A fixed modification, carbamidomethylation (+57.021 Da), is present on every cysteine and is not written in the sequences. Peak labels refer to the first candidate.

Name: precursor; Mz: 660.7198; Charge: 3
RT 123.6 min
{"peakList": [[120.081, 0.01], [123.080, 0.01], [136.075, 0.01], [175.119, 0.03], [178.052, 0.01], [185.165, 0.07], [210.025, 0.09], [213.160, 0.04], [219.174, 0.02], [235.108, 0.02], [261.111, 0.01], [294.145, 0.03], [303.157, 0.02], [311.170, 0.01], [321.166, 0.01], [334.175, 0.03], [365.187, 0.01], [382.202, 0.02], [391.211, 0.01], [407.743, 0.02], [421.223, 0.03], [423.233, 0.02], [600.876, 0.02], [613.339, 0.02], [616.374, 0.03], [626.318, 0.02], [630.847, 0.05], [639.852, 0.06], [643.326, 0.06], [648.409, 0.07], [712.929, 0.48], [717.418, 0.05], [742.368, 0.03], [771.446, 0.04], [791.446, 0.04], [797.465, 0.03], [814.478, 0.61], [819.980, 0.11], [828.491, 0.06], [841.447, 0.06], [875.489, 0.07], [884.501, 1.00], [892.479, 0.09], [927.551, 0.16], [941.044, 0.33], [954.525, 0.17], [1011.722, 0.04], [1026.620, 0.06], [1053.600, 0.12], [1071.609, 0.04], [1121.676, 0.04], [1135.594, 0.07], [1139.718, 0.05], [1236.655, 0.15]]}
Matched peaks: 175.119 (y1), 185.165 (a2), 213.160 (b2), 407.743 (y7²⁺), 421.223 (b7²⁺), 616.374 (y5), 648.409 (y11²⁺), 712.929 (y12²⁺), 717.418 (y6), 797.465 (y7-NH3), 814.478 (y7), 819.980 (y14²⁺), 841.447 (b7), 875.489 (y15-H2O²⁺), 884.501 (y15²⁺), 927.551 (y8), 941.044 (y16²⁺), 954.525 (b8), 1026.620 (y9), 1053.600 (b9), 1139.718 (y10)
Candidate: VLEVDERLVLPTNTLIR, firm
Mods: none
Elemental formula: C88H154N24O27
Calculated monoisotopic mass: 1979.1415 Da
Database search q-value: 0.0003
Neutral mass: 1979.138 Da

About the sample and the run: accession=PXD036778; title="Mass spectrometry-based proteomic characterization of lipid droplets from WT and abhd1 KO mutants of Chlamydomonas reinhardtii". organism=Chlamydomonas reinhardtii. Lipid droplets isolated by sucrose gradient flotation from French-press lysed N-starved cells, detergent and salt washed, trypsin digested, nanoLC-MS/MS on Q Exactive HF, label-free. Sample conditions: material: isolated lipid droplets; treatment: nitrogen starvation; genotype: abhd1-1 knockout. Digestion protease: trypsin. Instrument | Q Exactive HF.